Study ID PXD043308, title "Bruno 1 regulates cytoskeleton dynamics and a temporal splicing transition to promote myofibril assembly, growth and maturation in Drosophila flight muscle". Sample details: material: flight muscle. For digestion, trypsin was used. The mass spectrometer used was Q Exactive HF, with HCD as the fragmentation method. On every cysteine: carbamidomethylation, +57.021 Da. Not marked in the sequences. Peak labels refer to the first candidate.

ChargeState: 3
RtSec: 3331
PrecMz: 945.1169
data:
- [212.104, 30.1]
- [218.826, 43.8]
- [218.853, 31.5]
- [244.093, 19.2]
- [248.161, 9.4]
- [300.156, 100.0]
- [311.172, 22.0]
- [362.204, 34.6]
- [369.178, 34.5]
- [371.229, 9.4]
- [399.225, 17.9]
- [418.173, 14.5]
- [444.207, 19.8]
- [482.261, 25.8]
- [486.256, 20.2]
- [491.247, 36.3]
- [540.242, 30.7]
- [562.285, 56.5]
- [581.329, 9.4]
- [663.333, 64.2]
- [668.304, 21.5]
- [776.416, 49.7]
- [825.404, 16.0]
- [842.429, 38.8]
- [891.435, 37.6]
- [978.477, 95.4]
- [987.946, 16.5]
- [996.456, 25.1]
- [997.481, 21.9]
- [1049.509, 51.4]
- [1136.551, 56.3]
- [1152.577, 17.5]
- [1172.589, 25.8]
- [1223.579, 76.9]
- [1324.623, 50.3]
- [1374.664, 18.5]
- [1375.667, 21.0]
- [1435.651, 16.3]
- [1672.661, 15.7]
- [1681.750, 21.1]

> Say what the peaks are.
PN internal at 212.104, NE internal at 244.093, y2 at 248.161, b3 at 300.156, PNV internal at 311.172, y3 at 362.204, a4 at 371.229, b4 at 399.225, SLNE internal at 444.207, b5 at 486.256, y4 at 491.247, PNVND internal at 540.242, y5 at 562.285, b6-H2O at 581.329, y6 at 663.333, PNVNDQ internal at 668.304, y7 at 776.416, b8-NH3 at 825.404, b8 at 842.429, y9 at 978.477, y19-NH3²⁺ at 987.946, y19²⁺ at 996.456, y10 at 1049.509, y11 at 1136.551, y12 at 1223.579, y13 at 1324.623, y14-NH3 at 1435.651, y16 at 1681.750

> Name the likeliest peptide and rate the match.
ADLVSLNEPNVNDQTSSASDLTAENTK
Reliability: confident
Could also be: -

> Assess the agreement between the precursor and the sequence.
Against the calculated m/z of 945.1160, the error is +1.0 ppm.

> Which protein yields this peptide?
Uncharacterized protein, isoform E (Dmel\CG1674, Q9V4C1), residues 217 to 243.